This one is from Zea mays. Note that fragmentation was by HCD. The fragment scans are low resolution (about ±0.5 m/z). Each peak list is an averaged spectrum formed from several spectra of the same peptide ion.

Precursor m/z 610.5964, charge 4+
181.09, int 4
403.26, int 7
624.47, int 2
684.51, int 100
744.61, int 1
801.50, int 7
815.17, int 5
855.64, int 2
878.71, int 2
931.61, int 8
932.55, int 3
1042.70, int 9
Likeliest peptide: KGTLGDASALKPTLMTAVPAILDR (uncertain)
Ions assigned:
684.51,y6
1042.70,b11
801.50,b9
403.26,y3
855.64,y16^2
878.71,b18^2